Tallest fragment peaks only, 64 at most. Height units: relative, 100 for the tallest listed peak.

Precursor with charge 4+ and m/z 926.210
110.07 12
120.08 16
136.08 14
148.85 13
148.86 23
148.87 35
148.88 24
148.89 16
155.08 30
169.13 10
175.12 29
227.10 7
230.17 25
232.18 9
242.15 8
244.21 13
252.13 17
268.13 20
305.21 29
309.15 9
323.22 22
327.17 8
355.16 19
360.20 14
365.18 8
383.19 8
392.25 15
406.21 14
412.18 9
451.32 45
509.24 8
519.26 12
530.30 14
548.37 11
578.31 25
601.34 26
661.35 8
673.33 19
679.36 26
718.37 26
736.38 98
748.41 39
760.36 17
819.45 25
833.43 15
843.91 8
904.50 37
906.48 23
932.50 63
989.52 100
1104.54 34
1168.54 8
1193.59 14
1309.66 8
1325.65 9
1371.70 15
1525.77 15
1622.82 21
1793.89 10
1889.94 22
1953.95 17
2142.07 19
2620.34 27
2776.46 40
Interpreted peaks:
- y1+ +R, 175.12
- y3+ +GQ, 360.20
- y5+ +GL, 530.30
- y6+ +A, 601.34
- y7+ +F, 748.41
- y8+ +A, 819.45
- y9+ +S, 906.48
- y17++, 843.91
- y20+ +P(ox)PG, 1953.95
- b1+ +(tmtpro)-S, 392.25
- b3+ +GE, 578.31
- b4+ +T, 679.36
- b5+ +G, 736.38
- b6+ +P, 833.43
- b7+ +V, 932.50
- b8+ +G, 989.52
- b4-H2O+, 661.35
- b12-H2O+, 1309.66
- a7+, 904.50
- internal GP, 155.08
- internal AGL, 242.15
- internal GPP, 252.13
- internal GPP(ox), 268.13
- internal GPPG, 309.15
- internal PGPP(ox), 365.18
- internal PGPPG, 406.21
- internal P(ox)PGPPG, 519.26
- immonium F, 120.08
- cleaved tag, 305.21
Assignment: (tmtpro)-SGETGPVGPPGSPGPP(ox)GP(ox)PGPPGP(ox)GIDMSAFAGLGQR, very weak; or (tmtpro)-SGETGPVGPPGSP(ox)GPPGP(ox)PGPPGP(ox)GIDMSAFAGLGQR, very weak; or (tmtpro)-SGETGPVGPPGSPGPPGP(ox)P(ox)GPPGP(ox)GIDMSAFAGLGQR, very weak; or (tmtpro)-SGETGPVGPP(ox)GSPGPPGP(ox)PGPPGP(ox)GIDMSAFAGLGQR, very weak
These differ only in where the modification sits.
Observed mass: 3700.811 Da

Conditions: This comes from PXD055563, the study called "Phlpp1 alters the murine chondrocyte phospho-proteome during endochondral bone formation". The sample is from Mus musculus. Conditions of this sample: material: chondrocytes; extract: total protein (unenriched); fraction: 09. Enzyme: trypsin. MS/MS acquired on Orbitrap Fusion Lumos.